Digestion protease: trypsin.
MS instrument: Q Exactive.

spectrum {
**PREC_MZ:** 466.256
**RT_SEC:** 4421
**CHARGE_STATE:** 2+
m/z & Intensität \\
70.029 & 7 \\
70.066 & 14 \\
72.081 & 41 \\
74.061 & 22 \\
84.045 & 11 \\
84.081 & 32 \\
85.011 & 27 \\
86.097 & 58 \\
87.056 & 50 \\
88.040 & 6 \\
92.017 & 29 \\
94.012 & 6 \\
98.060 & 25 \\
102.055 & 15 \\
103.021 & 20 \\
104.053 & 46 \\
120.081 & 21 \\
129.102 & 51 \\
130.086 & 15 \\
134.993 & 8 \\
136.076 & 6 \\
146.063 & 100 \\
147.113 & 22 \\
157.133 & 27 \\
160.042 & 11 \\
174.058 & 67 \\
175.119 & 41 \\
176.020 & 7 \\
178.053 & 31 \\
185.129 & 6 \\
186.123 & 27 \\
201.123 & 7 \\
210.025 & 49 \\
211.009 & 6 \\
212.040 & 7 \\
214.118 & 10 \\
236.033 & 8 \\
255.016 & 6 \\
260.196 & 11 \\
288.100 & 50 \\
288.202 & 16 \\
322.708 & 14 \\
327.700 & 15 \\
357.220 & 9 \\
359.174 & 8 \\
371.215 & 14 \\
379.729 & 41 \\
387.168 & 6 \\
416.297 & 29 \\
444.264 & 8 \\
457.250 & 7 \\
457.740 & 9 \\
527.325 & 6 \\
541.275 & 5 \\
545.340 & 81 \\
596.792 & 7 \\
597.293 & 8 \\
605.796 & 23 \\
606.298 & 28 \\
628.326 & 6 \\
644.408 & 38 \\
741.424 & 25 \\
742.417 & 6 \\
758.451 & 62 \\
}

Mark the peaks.
175.12,y1
288.20,y2
416.30,y3
545.34,y4
644.41,y5
322.71,y5²⁺
758.45,y6
379.73,y6²⁺
174.06,b1
288.10,b2
387.17,b3
527.33,y4-H2O
741.42,y6-NH3
371.22,y6-NH3²⁺
146.06,a1
359.17,a3
457.25,parent-H2O²⁺
457.74,parent-NH3²⁺
186.12,internal NV-CO
214.12,internal NV
72.08,immonium V
84.05,immonium E-H2O
84.08,immonium K-NH3
86.10,immonium L/I
87.06,immonium N
102.06,immonium E
104.05,immonium M

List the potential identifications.
  (+42.01)-MNVEKLR (0.99)

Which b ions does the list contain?
b1, b2 and b3.

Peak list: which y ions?
y1, y2, y3, y4, y5 and y6.

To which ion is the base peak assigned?
The m/z 146.063 peak is a1, meaning the first residue (M), charge 1+, minus CO.